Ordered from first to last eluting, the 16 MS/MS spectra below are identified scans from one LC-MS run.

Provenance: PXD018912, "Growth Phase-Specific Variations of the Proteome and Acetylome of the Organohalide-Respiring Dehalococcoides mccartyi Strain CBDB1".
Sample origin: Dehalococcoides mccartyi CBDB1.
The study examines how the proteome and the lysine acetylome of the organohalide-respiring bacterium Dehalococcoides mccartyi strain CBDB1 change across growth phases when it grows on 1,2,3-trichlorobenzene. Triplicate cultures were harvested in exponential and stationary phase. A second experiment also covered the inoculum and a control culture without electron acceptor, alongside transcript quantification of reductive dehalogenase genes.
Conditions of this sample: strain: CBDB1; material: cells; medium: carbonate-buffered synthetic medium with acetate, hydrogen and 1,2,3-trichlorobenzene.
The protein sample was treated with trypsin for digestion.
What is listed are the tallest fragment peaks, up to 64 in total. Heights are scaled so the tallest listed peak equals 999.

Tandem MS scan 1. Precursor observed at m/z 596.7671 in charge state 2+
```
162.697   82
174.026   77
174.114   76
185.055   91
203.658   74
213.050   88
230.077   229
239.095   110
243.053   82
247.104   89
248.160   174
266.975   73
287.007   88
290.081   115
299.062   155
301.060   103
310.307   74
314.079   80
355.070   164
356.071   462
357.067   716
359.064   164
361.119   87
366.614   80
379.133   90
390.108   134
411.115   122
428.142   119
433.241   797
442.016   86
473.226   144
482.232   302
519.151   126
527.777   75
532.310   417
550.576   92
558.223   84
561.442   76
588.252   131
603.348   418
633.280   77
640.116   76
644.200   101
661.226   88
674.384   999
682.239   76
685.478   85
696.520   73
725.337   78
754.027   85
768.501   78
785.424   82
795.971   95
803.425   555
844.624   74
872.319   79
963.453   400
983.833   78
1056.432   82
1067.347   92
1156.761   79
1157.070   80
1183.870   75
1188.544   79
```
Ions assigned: 213.050: b2-17 | 230.077: b2 | 248.160: y2 | 290.081: int C[Carbamidomethyl]E | 361.119: int C[Carbamidomethyl]EA | 390.108: b3 | 433.241: y4 | 473.226: y9-18^2 | 482.232: y9^2 | 519.151: b4 | 532.310: y5 | 588.252: precursor-17^2 | 603.348: y6 | 644.200: b6-17 | 661.226: b6 | 674.384: y7 | 803.425: y8 | 963.453: y9
Candidate: DNC[Carbamidomethyl]EAAVGQTK (high)
Protein match: Conserved domain protein (cbdbA1024, A0A916KMN4)
Precursor neutral mass: 1191.520 Da

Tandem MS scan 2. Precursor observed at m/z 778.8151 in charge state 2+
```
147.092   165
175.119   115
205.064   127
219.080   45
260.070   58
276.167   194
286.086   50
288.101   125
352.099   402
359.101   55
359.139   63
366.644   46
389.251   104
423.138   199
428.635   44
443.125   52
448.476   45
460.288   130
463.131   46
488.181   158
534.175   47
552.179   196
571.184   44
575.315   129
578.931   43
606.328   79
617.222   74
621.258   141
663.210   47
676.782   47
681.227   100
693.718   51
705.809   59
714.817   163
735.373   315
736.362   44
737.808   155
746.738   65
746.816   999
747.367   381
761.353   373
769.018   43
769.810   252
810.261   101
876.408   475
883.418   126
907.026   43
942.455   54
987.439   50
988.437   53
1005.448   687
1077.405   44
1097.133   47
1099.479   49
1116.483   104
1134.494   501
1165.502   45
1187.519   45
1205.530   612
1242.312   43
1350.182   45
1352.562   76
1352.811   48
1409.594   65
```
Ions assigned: 175.119: y1 | 205.064: b2 | 219.080: int M[Oxidation]A | 276.167: y2 | 288.101: b3-64 | 352.099: b3 | 359.139: b4-64 | 389.251: y3 | 423.138: b4 | 460.288: y4 | 488.181: b5-64 | 534.175: b5-18 | 552.179: b5 | 575.315: y5 | 617.222: b6-64 | 663.210: b6-18 | 676.782: y12^2 | 681.227: b6 | 746.816: precursor-64^2 | 747.367: y7 | 769.810: precursor-18^2 | 810.261: b7 | 876.408: y8 | 987.439: y9-18 | 988.437: y9-18 M+1 | 1005.448: y9 | 1116.483: y10-18 | 1134.494: y10 | 1187.519: y11-18 | 1205.530: y11 | 1352.562: y12 | 1409.594: y13
Candidate: M[Oxidation]GM[Oxidation]AEEEGDDAITR (high)
Protein match: Cell division protein FtsZ (ftsZ-1, Q3Z9K9)
Precursor neutral mass: 1555.616 Da

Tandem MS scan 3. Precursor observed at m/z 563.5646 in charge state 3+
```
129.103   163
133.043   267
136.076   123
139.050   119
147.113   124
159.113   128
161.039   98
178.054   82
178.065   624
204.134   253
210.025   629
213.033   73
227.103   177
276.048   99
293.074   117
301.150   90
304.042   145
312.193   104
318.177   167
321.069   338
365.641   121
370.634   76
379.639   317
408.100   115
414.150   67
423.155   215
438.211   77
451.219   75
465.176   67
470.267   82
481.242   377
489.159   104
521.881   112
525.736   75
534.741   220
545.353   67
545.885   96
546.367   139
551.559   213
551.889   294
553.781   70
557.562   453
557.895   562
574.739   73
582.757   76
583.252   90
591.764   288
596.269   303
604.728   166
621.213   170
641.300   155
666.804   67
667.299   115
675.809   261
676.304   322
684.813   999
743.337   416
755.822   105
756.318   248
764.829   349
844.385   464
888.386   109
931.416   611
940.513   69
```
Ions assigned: 129.103: y1-18 | 133.043: a1 | 136.076: immonium Y | 147.113: y1 | 204.134: y2 | 293.074: a2 | 301.150: y3-17 | 318.177: y3 | 321.069: b2 | 370.634: b6-18^2 | 379.639: b6^2 | 408.100: b3 | 414.150: b7-18^2 | 423.155: b7^2 | 438.211: int SVNH | 481.242: y4 | 489.159: b4-18 | 525.736: y9-18^2 | 534.741: y9^2 | 557.562: precursor-18^3 | 557.895: precursor-17^3 | 582.757: y10-18^2 | 583.252: y10-17^2 | 591.764: y10^2 | 596.269: y5 | 604.728: b10^2 | 621.213: b5 | 641.300: y11^2 | 675.809: y12-18^2 | 676.304: y12-17^2 | 684.813: y12^2 | 743.337: y6 | 755.822: y13-18^2 | 756.318: y13-17^2 | 764.829: y13^2 | 844.385: y7 | 931.416: y8
Candidate: C[Carbamidomethyl]C[Carbamidomethyl]SVNHSTFDYNGK (high)
Protein match: Iron-sulfur cluster-binding protein, Rieske domain (cbdbA328, A0A916KLT0)
Precursor neutral mass: 1687.672 Da

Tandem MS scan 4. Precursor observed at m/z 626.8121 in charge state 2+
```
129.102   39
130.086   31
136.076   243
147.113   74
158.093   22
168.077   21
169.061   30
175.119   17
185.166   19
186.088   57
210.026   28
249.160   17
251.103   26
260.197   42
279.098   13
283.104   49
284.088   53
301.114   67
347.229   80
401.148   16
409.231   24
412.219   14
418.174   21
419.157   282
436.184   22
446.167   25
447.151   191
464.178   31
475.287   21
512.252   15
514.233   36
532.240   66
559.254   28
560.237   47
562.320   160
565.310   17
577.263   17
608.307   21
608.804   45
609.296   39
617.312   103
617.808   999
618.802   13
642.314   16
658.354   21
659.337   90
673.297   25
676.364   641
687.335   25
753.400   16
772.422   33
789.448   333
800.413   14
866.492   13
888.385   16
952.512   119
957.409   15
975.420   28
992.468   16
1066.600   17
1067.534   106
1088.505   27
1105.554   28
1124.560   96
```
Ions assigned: 129.102: y1-18 | 130.086: y1-17 | 136.076: immonium Y | 147.113: y1 | 158.093: a2 | 168.077: b2-18 | 169.061: b2-17 | 186.088: b2 | 251.103: int DY-28 | 260.197: y2 | 279.098: int DY | 283.104: b3-18 | 284.088: b3-17 | 301.114: b3 | 347.229: y3 | 436.184: a4 | 446.167: b4-18 | 447.151: b4-17 | 464.178: b4 | 475.287: y4 | 559.254: b5-18 | 560.237: b5-17 | 562.320: y5 | 577.263: b5 | 617.808: precursor-18^2 | 658.354: y6-18 | 659.337: y6-17 | 673.297: b6-18 | 676.364: y6 | 772.422: y7-17 | 789.448: y7 | 888.385: b8-18 | 952.512: y8 | 975.420: b9-18 | 1067.534: y9 | 1088.505: b10-18 | 1124.560: y10
Candidate: QGDYINSQSLK (high)
Protein match: IPT/TIG domain-containing protein (cbdbA614, A0A916KM52)
Precursor neutral mass: 1251.610 Da

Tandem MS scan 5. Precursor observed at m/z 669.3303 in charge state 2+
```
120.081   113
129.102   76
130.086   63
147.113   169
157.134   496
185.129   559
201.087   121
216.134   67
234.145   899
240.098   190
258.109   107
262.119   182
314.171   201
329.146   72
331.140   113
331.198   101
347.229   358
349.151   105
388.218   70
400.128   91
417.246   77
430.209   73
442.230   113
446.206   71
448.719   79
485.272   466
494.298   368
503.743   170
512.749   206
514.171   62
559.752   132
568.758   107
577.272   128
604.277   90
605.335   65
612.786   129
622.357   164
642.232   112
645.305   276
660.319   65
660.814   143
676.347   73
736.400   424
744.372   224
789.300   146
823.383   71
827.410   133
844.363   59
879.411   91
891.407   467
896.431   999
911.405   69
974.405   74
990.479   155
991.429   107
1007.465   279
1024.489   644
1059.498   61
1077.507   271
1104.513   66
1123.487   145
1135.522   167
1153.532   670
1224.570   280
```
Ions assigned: 120.081: immonium F | 129.102: y1-18 | 130.086: y1-17 | 147.113: y1 | 157.134: a2 | 185.129: b2 | 201.087: int AE | 216.134: y2-18 | 234.145: y2 | 240.098: int EQ-18 | 258.109: int EQ | 314.171: b3 | 329.146: int AEQ | 347.229: y3 | 442.230: b4 | 448.719: y7^2 | 494.298: y4 | 503.743: y8-18^2 | 512.749: y8^2 | 568.758: y9-17^2 | 577.272: y9^2 | 604.277: y10-17^2 | 605.335: y5-17 | 612.786: y10^2 | 622.357: y5 | 660.319: precursor-18^2 | 660.814: precursor-17^2 | 736.400: y6 | 844.363: b7 | 879.411: y7-17 | 896.431: y7 | 974.405: b8-17 | 991.429: b8 | 1007.465: y8-17 | 1024.489: y8 | 1104.513: b9 | 1135.522: y9-18 | 1153.532: y9 | 1224.570: y10
Candidate: LAEQC[Carbamidomethyl]NQFLSK (high)
Protein match: Single-stranded DNA-binding protein (ssb, A0A916P517)
Precursor neutral mass: 1336.646 Da
Probable second peptide in the scan: FNSVM[Oxidation]VC[Carbamidomethyl]PPGSK, charge 2, m/z 669.81; its peaks: 262.119: b2 | 349.151: b3 | 388.218: y4 | 485.272: y5 | 645.305: y6 | 744.372: y7 | 891.407: y8 | 990.479: y9 | 1077.507: y10

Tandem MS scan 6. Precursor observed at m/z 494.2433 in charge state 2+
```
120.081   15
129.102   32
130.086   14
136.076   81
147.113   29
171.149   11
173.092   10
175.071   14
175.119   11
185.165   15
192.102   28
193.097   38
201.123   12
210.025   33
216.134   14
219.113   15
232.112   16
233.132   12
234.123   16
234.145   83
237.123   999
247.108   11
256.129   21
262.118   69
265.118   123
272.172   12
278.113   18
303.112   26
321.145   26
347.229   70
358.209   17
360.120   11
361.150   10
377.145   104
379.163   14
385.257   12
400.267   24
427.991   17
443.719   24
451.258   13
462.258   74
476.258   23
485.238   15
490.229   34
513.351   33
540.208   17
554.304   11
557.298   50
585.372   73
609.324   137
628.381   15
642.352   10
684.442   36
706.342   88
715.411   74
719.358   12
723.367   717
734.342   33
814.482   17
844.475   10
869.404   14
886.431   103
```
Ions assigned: 120.081: immonium F | 129.102: y1-18 | 130.086: y1-17 | 136.076: immonium Y | 147.113: y1 | 201.123: int IS | 216.134: y2-18 | 234.123: int NF-28 | 234.145: y2 | 237.123: a2 | 247.108: b2-18 | 262.118: int NF | 265.118: b2 | 278.113: int YN | 347.229: y3 | 361.150: b3-18 | 377.145: int NFD | 379.163: b3 | 443.719: y7^2 | 462.258: y4 | 485.238: precursor-18^2 | 490.229: int NFDI | 540.208: int YNFD | 609.324: y5 | 706.342: y6-17 | 723.367: y6 | 869.404: y7-17 | 886.431: y7
Candidate: TYNFDISK (high)
Protein match: 3-isopropylmalate dehydratase large subunit (leuC, A0A916KMC5)
Precursor neutral mass: 986.472 Da

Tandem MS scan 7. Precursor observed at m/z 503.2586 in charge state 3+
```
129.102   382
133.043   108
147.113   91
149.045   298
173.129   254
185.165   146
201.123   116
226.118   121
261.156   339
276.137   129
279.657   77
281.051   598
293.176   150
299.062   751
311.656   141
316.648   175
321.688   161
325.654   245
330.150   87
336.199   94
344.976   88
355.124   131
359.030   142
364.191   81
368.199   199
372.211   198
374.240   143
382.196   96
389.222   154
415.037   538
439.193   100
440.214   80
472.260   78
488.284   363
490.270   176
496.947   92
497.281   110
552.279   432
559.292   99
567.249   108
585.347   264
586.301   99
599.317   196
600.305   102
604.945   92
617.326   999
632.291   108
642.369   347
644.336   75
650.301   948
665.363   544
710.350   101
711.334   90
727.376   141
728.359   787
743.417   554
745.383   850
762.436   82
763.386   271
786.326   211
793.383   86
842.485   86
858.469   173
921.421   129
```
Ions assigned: 129.102: y1-18 | 133.043: immonium C(cam) | 147.113: y1 | 261.156: y2 | 276.137: b2 | 316.648: b5-18^2 | 325.654: b5^2 | 364.191: y6-18^2 | 374.240: y3 | 382.196: b6^2 | 389.222: b3 | 472.260: b4-18 | 488.284: y4 | 490.270: b4 | 586.301: b5-64 | 599.317: y5-18 | 600.305: y5-17 | 617.326: y5 | 632.291: b5-18 | 650.301: b5 | 727.376: y6-18 | 728.359: y6-17 | 745.383: y6 | 763.386: b6 | 858.469: y7
Candidate: M[Oxidation]KLTC[Carbamidomethyl]LQENLNK (high)
Protein match: Beta sliding clamp (dnaN, A0A916KMT6)
Precursor neutral mass: 1506.754 Da

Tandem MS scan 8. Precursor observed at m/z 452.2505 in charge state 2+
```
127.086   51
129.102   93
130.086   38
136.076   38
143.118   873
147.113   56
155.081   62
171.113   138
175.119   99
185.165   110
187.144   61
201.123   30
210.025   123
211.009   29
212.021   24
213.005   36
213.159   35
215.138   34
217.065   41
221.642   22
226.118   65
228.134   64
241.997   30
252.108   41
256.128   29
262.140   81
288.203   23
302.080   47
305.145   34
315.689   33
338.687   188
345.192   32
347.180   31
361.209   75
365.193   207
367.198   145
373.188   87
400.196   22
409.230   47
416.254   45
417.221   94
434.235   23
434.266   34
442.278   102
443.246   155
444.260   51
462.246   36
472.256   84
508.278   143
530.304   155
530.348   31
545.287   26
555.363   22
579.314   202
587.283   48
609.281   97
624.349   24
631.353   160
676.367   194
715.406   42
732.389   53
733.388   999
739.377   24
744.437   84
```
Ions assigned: 127.086: int GP-28 | 129.102: y1-18 | 130.086: y1-17 | 143.118: a2 | 147.113: y1 | 155.081: int GP | 171.113: b2 | 226.118: int GPA | 228.134: b3 | 262.140: y2 | 338.687: y6^2 | 361.209: y3 | 367.198: y7^2 | 373.188: int GPAF | 443.246: precursor-18^2 | 508.278: y4 | 579.314: y5 | 624.349: b7-18 | 676.367: y6 | 733.388: y7 | 739.377: b8-18
Candidate: GIGPAFVDK (high)
Protein match: Adenylosuccinate synthetase (purA, Q3ZXV0)
Precursor neutral mass: 902.486 Da

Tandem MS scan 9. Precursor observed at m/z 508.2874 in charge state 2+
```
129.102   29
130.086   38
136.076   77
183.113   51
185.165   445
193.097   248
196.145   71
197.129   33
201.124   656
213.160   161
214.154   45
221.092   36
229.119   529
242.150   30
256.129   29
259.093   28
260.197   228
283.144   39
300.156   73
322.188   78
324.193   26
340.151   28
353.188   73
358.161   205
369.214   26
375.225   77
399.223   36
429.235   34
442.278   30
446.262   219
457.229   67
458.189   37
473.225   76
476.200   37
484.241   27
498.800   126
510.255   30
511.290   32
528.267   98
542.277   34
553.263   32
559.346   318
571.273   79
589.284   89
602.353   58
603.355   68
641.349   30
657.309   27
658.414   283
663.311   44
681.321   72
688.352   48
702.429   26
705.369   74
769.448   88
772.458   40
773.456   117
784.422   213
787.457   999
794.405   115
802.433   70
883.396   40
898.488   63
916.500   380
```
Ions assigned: 129.102: y1-18 | 130.086: y1-17 | 185.165: int VI-28 | 201.124: a2 | 213.160: int VI | 229.119: b2 | 259.093: int EE | 260.197: y2 | 300.156: int IAD | 340.151: b3-18 | 358.161: b3 | 375.225: y3 | 399.223: int VIAD | 429.235: y4-17 | 446.262: y4 | 457.229: b4 | 559.346: y5 | 641.349: b6 | 658.414: y6 | 769.448: y7-18 | 787.457: y7 | 898.488: y8-18 | 916.500: y8
Candidate: VEEVIADIK (high)
Protein match: Riboflavin biosynthesis protein RibBA (ribA, A0A916KMV6)
Precursor neutral mass: 1014.560 Da
Probable second peptide in the scan: GYIAHPDEI, charge 2, m/z 507.75; its peaks: 221.092: b2 | 473.225: y4 | 542.277: b5 | 681.321: y6 | 794.405: y7 | 883.396: b8

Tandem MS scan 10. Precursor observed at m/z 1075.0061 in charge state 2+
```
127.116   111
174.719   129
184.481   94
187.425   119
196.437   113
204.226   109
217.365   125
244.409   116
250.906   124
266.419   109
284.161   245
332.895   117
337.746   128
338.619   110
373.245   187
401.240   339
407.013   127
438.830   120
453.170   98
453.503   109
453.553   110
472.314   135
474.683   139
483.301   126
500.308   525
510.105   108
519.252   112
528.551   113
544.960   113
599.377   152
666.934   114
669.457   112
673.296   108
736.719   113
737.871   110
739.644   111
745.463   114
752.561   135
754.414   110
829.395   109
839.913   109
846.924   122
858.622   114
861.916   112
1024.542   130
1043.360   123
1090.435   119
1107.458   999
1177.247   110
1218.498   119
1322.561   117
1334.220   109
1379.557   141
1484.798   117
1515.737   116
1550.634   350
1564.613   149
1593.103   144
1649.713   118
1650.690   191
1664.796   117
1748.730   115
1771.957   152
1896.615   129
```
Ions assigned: 284.161: b3-18 | 373.245: a4 | 401.240: b4 | 472.314: a5 | 500.308: b5 | 599.377: b6 | 1024.542: b11-18 | 1090.435: y9-17 | 1107.458: y9 | 1218.498: y10-17 | 1322.561: y11 | 1379.557: y12 | 1550.634: y14 | 1649.713: y15
Candidate: TSLVVVGNGSQPC[Carbamidomethyl]QQNSDMK (fairly high)
Protein match: Protein GrpE (grpE, A0A916KN20)
Precursor neutral mass: 2147.998 Da

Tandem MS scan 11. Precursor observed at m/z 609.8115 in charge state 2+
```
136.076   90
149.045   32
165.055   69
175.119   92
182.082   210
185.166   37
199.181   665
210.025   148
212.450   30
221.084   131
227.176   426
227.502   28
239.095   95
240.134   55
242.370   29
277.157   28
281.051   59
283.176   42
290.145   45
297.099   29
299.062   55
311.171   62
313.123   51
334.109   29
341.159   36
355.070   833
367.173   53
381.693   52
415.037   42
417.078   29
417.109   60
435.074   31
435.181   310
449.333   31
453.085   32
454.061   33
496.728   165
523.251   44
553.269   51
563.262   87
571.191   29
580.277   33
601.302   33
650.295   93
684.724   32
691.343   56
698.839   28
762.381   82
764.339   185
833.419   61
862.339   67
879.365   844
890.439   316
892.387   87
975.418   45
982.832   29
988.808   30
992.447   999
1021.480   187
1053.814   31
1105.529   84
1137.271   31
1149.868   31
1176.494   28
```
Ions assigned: 175.119: y1 | 199.181: a2 | 227.176: b2 | 290.145: y2 | 496.728: y8^2 | 553.269: y9^2 | 563.262: y4 | 601.302: precursor-17^2 | 650.295: y5 | 764.339: y6 | 862.339: y7-17 | 879.365: y7 | 975.418: y8-17 | 992.447: y8 | 1105.529: y9
Candidate: LLIDNSC[Carbamidomethyl]LDR (high)
Protein match: Acetylornithine aminotransferase (argD, A0A916P5C2)
Precursor neutral mass: 1217.608 Da

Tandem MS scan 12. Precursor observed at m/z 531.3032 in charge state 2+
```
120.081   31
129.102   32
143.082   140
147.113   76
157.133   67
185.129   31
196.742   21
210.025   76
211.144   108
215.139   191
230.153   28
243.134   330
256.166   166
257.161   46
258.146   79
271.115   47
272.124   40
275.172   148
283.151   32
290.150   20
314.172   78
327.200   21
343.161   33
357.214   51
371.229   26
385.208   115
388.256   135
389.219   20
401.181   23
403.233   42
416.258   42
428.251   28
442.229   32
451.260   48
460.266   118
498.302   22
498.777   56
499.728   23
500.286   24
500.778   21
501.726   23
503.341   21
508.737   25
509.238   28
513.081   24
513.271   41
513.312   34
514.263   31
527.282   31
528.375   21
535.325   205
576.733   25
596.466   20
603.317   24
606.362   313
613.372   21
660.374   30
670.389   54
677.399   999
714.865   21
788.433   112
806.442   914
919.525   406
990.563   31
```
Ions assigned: 120.081: immonium F | 129.102: y1-18 | 143.082: b2 | 147.113: y1 | 157.133: int AL-28 | 185.129: int AL | 215.139: int LE-28 | 243.134: int LE | 256.166: b3 | 257.161: y2-18 | 258.146: y2-17 | 272.124: int EAA | 275.172: y2 | 290.150: int AAF | 314.172: int ALE | 357.214: a4 | 371.229: y3-17 | 385.208: b4 | 388.256: y3 | 389.219: int FLQ | 403.233: int AAFL | 451.260: y8-18^2 | 460.266: y8^2 | 527.282: b6 | 535.325: y4 | 606.362: y5 | 660.374: y6-17 | 677.399: y6 | 788.433: y7-18 | 806.442: y7 | 919.525: y8 | 990.563: y9
Candidate: AALEAAFLQK (high)
Protein match: Phenylalanine--tRNA ligase alpha subunit (pheS, Q3ZZD3)
Precursor neutral mass: 1060.592 Da

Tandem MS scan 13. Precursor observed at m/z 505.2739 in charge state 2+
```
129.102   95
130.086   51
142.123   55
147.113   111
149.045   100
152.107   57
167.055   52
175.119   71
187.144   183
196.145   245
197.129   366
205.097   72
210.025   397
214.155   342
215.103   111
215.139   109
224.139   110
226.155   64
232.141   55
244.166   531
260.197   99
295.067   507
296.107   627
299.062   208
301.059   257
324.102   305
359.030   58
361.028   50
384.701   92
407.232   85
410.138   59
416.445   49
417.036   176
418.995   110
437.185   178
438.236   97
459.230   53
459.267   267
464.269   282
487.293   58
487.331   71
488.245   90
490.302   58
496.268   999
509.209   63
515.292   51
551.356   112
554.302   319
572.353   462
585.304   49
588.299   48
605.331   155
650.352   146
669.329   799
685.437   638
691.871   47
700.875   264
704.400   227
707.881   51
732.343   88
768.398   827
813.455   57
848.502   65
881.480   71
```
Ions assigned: 129.102: y1-18 | 130.086: y1-17 | 147.113: y1 | 214.155: a2 | 224.139: b2-18 | 260.197: y2 | 384.701: y6^2 | 407.232: y3 | 410.138: int DFM[Oxidation] | 438.236: b4-18 | 490.302: y4-64 | 496.268: precursor-18^2 | 509.209: int VDFM[Oxidation] | 554.302: y4 | 585.304: b5-18 | 605.331: y5-64 | 669.329: y5 | 704.400: y6-64 | 732.343: b6-18 | 768.398: y6 | 881.480: y7
Candidate: QIVDFM[Oxidation]IK (high)
Protein match: ATP-dependent Clp protease, ATP-binding subunit ClpC (clpA, A0A916KN40)
Precursor neutral mass: 1008.533 Da

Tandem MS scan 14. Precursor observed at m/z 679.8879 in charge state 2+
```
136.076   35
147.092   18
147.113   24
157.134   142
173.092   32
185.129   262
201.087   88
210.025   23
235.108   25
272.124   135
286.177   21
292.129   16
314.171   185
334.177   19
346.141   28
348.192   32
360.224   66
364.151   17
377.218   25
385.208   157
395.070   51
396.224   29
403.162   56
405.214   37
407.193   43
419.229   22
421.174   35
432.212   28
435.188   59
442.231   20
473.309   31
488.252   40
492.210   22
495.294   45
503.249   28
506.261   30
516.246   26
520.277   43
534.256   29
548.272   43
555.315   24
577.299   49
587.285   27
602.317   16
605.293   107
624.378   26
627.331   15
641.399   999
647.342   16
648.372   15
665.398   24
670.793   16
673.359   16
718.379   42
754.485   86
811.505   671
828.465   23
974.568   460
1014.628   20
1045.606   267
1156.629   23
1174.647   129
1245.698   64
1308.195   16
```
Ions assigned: 136.076: immonium Y | 147.113: y1 | 157.134: a2 | 173.092: int AE-28 | 185.129: b2 | 201.087: int AE | 235.108: int AY | 272.124: int AEA | 286.177: a3 | 292.129: int AYG | 314.171: b3 | 334.177: int YGI | 346.141: int EAY-18 | 360.224: y3 | 364.151: int EAY | 385.208: b4 | 396.224: int PALN | 405.214: int AYGI | 421.174: int EAYG | 435.188: int AEAY | 473.309: y4 | 495.294: int PALNV | 520.277: a5 | 548.272: b5 | 577.299: a6 | 587.285: b6-18 | 605.293: b6 | 624.378: y6-17 | 641.399: y6 | 718.379: b7 | 754.485: y7 | 811.505: y8 | 974.568: y9 | 1045.606: y10 | 1156.629: y11-18 | 1174.647: y11
Candidate: IAEAYGIPALNVK (high)
Protein match: Acetolactate synthase (ilvB, A0A916KMG4)
Precursor neutral mass: 1357.761 Da

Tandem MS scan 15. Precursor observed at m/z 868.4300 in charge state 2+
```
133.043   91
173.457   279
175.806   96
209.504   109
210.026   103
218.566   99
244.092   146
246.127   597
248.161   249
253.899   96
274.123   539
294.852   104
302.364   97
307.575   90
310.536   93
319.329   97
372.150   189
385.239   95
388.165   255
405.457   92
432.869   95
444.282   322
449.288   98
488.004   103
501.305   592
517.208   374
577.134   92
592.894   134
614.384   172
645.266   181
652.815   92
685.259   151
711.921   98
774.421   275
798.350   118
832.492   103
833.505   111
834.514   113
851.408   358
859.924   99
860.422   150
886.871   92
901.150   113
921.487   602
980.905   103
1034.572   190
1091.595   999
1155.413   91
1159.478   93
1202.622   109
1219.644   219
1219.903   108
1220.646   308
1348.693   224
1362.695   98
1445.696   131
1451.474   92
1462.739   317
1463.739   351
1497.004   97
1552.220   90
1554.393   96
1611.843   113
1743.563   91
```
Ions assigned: 133.043: a1 | 244.092: int NE | 246.127: a2 | 248.161: y2 | 274.123: b2 | 372.150: int NEQ | 388.165: b3 | 444.282: y4 | 501.305: y5 | 517.208: b4 | 614.384: y6 | 645.266: b5 | 685.259: b6-17 | 774.421: y7 | 798.350: b7-17 | 859.924: precursor-17^2 | 860.422: precursor-17^2 M+1 | 921.487: y8 | 1034.572: y9 | 1091.595: y10 | 1202.622: y11-17 | 1219.644: y11 | 1220.646: y11 M+1 | 1348.693: y12 | 1462.739: y13 | 1463.739: y13 M+1
Candidate: C[Carbamidomethyl]LNEQGLFC[Carbamidomethyl]LGPVTK (high)
Protein match: Hydrogenase, group 3, VhuG subunit (cbdbA596, A0A916KM36)
Precursor neutral mass: 1734.845 Da

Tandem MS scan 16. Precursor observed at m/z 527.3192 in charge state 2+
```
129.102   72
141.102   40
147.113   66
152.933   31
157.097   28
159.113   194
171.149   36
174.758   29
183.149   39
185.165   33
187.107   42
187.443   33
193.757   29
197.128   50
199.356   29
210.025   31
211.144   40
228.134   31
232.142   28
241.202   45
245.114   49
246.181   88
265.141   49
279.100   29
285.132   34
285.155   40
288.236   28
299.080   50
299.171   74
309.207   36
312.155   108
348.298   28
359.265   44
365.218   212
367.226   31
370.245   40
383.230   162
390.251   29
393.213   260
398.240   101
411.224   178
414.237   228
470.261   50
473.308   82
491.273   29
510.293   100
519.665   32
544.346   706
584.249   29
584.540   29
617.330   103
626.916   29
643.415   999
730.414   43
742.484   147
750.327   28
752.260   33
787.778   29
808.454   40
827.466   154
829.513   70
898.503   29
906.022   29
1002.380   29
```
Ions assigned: 129.102: y1-18 | 147.113: y1 | 159.113: int SV-28 | 187.107: int SV | 197.128: a2 | 228.134: int NI | 246.181: y2 | 285.155: int VAN | 299.171: int ANI | 312.155: b3 | 359.265: y3 | 383.230: a4 | 393.213: b4-18 | 398.240: int VANI | 411.224: b4 | 473.308: y4 | 510.293: b5 | 544.346: y5 | 643.415: y6 | 742.484: y7 | 808.454: b8 | 829.513: y8
Candidate: [Gln->pyro-Glu]-QLSVVANIVK (high)
Protein match: Phosphoenolpyruvate synthase (ppsA, A0A916KM13)
Precursor neutral mass: 1052.624 Da